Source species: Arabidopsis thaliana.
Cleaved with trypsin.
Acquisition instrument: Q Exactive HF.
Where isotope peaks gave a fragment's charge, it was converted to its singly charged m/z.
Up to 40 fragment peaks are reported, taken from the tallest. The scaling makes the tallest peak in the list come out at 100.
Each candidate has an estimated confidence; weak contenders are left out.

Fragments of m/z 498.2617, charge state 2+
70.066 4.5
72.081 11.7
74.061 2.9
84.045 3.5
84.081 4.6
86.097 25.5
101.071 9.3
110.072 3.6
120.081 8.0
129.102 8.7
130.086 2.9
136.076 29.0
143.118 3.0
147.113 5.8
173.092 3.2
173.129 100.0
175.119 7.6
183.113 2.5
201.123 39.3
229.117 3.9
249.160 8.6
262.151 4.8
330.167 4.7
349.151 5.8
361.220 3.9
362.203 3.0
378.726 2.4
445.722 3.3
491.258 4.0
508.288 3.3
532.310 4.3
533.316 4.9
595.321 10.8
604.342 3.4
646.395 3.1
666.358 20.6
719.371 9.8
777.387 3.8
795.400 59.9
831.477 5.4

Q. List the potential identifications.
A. TVEASFVSR
Chance of being right: 99%

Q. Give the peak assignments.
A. 173.129 -> a2 | 795.400 -> y7 | 201.123 -> b2 | 666.358 -> y6 | 72.081 -> V immonium | 595.321 -> y5 | 120.081 -> F immonium | 175.119 -> y1 | 262.151 -> y2 | 330.167 -> b3 | 491.258 -> y4-NH3 | 361.220 -> y3 | 229.117 -> internal-VE | 777.387 -> y7-H2O | 84.045 -> E-H2O immonium | 508.288 -> y4 | 74.061 -> a1 | 183.113 -> b2-H2O